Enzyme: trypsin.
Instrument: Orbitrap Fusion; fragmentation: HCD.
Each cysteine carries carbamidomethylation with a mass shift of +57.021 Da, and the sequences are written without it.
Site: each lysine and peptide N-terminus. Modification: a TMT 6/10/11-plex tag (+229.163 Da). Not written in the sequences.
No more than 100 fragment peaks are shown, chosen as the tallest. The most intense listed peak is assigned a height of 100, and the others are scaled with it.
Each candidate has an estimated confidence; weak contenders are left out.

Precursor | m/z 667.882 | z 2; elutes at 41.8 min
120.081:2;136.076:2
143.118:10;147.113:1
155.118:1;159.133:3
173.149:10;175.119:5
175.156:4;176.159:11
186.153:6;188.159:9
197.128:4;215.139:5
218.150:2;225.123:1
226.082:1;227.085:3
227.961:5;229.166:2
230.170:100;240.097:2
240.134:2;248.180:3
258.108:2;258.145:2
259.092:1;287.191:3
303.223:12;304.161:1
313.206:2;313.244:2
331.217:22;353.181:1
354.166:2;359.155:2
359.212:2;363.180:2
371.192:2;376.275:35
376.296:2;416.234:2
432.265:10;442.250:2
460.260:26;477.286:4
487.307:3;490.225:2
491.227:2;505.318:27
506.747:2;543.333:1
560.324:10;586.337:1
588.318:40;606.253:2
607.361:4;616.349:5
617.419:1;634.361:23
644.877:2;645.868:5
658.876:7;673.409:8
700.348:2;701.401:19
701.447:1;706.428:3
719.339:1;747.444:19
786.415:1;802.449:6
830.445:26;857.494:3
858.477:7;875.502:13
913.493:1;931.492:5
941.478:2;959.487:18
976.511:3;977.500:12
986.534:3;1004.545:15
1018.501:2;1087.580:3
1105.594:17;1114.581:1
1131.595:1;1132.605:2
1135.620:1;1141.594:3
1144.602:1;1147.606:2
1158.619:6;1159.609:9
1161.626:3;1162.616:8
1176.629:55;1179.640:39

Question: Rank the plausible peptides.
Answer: TEQLEEK (prob. 0.99)

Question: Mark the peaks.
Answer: 376.275 [y(1) +K], 505.318 [y(2) +E], 634.361 [y(3) +E], 747.444 [y(4) +L], 875.502 [y(5) +Q], 1004.545 [y(6) +E], 331.217 [b(1) +T], 460.260 [b(2) +E], 588.318 [b(3) +Q], 701.401 [b(4) +L], 830.445 [b(5) +E], 959.487 [b(6) +E], 487.307 [y(2)-H2O], 616.349 [y(3)-H2O], 857.494 [y(5)-H2O], 858.477 [y(5)-NH3], 986.534 [y(6)-H2O], 442.250 [b(2)-H2O], 941.478 [b(6)-H2O], 303.223 [a(1)], 432.265 [a(2)], 560.324 [a(3)], 673.409 [a(4)], 802.449 [a(5)], 931.492 [a(6)], 658.876 [precursor-H2O(2+)], 240.097 [int(EQ-H2O)], 258.108 [int(EQ)], 259.092 [int(EE)], 353.181 [int(EQL-H2O)], 371.192 [int(EQL)], 230.170 [whole tag]

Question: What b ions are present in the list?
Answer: b1, b2, b3, b4, b5 and b6.